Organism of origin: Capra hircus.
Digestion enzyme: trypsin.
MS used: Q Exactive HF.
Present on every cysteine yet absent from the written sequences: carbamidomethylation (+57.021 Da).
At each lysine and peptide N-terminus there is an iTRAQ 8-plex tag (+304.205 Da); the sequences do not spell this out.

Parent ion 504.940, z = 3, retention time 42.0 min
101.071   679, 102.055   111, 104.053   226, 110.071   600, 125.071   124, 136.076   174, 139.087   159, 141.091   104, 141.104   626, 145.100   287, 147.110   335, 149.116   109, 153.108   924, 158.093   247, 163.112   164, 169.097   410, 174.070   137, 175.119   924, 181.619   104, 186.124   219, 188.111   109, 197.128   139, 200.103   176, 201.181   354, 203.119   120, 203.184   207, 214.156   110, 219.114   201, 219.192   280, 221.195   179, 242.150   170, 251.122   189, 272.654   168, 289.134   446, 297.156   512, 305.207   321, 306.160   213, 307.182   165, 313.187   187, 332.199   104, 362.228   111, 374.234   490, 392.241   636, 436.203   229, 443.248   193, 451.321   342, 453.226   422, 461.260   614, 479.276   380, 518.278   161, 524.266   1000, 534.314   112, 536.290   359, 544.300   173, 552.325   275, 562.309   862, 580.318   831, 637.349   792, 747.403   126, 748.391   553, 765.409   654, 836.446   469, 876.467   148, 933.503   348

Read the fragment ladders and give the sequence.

The precursor's neutral mass is 1511.798 Da, given m/z 504.940 and charge 3+.

y series, reading in from the C-terminus, initial value water plus a proton (19.018):
y1 175.119: +156.101 = R
y2 306.160: +131.041 = M
y3 453.226: +147.066 = F
y4 524.266: +71.040 = A
y5 637.349: +113.083 = L/I
y6 765.409: +128.060 = Q
y7 836.446: +71.037 = A
y8 933.503: +97.057 = P
From the final y ion to the whole peptide (MH+): 579.30 = tentatively M(+15.99) + Q, after taking off the terminal +304.21, order unknown

b series, read from the N-terminus, starting from a proton (1.007):
b1 392.241: +391.234 = S with the terminal +304.21
b2 479.276: +87.035 = S
b3 580.318: +101.042 = T
b ion 876.467: +296.149 = a gap, left open

SSTPAQLAFMR matches; calculated mass 1511.807 Da. The mass differences alone cannot distinguish L from I.

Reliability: 99%
Peak identities: 175.119 y1, 306.160 y2, 453.226 y3, 524.266 y4, 637.349 y5, 765.409 y6, 836.446 y7, 933.503 y8, 392.241 b1, 479.276 b2, 580.318 b3, 876.467 b6, 158.093 y1-NH3, 289.134 y2-NH3, 436.203 y3-NH3, 748.391 y6-NH3, 461.260 b2-H2O, 562.309 b3-H2O, 552.325 a3, 141.104 int. PA-CO, 169.097 int. PA, 200.103 int. AQ, 214.156 int. QL-CO, 219.114 int. AF, 242.150 int. QL, 297.156 int. PAQ, 313.187 int. AQL, 332.199 int. LAF, 101.071 Q immonium, 104.053 M immonium